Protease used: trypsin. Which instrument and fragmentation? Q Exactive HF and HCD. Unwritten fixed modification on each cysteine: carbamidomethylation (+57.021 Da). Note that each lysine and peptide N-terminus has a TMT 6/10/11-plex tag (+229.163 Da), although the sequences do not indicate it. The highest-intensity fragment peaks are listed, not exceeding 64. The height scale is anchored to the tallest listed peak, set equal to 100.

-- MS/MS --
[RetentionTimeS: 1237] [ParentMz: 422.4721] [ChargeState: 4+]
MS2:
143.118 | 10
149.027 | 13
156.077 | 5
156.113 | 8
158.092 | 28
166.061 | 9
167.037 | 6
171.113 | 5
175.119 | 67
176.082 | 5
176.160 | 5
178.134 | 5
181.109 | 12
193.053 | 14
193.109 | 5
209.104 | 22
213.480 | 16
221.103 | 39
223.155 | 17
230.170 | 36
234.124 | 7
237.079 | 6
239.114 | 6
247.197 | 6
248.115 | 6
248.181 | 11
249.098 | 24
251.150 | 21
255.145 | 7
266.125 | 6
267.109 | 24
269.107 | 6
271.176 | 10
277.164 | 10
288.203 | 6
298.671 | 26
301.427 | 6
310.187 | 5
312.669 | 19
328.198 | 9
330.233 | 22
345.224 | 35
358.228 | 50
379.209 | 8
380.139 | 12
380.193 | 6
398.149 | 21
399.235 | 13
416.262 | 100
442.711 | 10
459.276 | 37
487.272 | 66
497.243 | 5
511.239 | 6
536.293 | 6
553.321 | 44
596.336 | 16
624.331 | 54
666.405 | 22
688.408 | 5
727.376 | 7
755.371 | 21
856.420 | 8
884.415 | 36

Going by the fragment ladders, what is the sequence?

Precursor neutral mass is 1685.859 Da (m/z 422.4721, charge state 4+).

y series, C-terminal end first, starting from the mass of water plus a proton (19.018):
y1 175.119: +156.101 = R
y2 288.203: +113.084 = L/I
y3 345.224: +57.021 = G
y4 416.262: +71.038 = A
y5 553.321: +137.059 = H
y6 666.405: +113.084 = L/I
Final y -> MH+: 1020.46 = a gap (residues unknown)

b fragments, read from the N-terminus, starting with one proton (1.007):
b1 358.228: +357.221 = Q with the terminal +229.16
b2 487.272: +129.044 = E
b3 624.331: +137.059 = H
b4 755.371: +131.040 = M
b5 884.415: +129.044 = E

Given the precursor mass, the b ion at 884.415 and the y ion at 666.405 break bonds that are 137.05 apart: H

With a calculated mass of 1685.862 Da, QEHMEHLHAGLR is the matched peptide. Telling L from I takes more than these masses.

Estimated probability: 0.99
Assignments: 416.26 [y4]; 175.12 [y1]; 487.27 [b2]; 624.33 [b3]; 358.23 [b1]; 553.32 [y5]; 459.28 [a2]; 230.17 [intact tag]; 884.42 [b5]; 345.22 [y3]; 158.09 [y1-NH3]; 249.10 [int EH-H2O]; 267.11 [int EH]; 666.41 [y6]; 209.10 [int HA]; 330.23 [a1]; 251.15 [int HL]; 398.15 [int EHM]; 755.37 [b4]; 312.67 [b3(2+)]; 223.16 [int HL-CO]; 596.34 [a3]; 399.24 [y4-NH3]; 181.11 [int HA-CO]; 380.14 [int EHM-H2O]; 277.16 [y5(2+)]; 271.18 [y2-NH3]; 442.71 [b5(2+)]; 143.12 [int GL-CO]; 328.20 [y3-NH3]; 856.42 [a5]; 379.21 [int LHAG]; 727.38 [a4]; 239.11 [int EH-CO]; 380.19 [int EHL]; 269.11 [int HM]; 288.20 [y2]; 266.13 [int HAG]; 511.24 [b6(2+)]; 536.29 [y5-NH3]; 171.11 [int GL]